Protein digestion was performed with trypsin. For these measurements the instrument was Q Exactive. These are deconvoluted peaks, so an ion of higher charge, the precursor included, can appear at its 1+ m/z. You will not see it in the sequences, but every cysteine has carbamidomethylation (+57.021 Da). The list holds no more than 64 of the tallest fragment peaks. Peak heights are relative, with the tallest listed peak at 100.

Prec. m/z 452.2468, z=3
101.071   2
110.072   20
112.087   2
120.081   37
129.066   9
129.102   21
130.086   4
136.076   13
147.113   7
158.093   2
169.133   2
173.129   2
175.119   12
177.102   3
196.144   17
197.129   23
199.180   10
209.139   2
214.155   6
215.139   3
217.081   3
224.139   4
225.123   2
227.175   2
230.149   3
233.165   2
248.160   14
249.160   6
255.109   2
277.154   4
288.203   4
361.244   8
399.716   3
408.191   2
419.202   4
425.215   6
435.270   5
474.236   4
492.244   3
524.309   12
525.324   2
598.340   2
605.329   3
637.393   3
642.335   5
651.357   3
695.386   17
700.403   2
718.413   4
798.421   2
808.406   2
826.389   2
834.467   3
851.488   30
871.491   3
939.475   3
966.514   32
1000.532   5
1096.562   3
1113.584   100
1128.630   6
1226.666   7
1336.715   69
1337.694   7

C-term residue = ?
It is arginine (R).

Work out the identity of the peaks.
y1 = 175.12, y2 = 288.20, y3 = 435.27, y4 = 598.34, y5 = 695.39, y6 = 851.49, y7 = 966.51, y8 = 1113.58, y9 = 1226.67, y1-NH3 = 158.09, y6-NH3 = 834.47, y8-NH3 = 1096.56, y9-NH3^2 = 605.33, b2-H2O = 224.14, b2-NH3 = 225.12, b5-H2O = 642.34, a1 = 101.07, a2 = 214.16, internal-PYF = 408.19, internal-FDR = 419.20, Imm-R-NH3 = 112.09, Imm-F = 120.08, Imm-Y = 136.08

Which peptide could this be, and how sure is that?
QIFDRPYFLR [firm, 99%]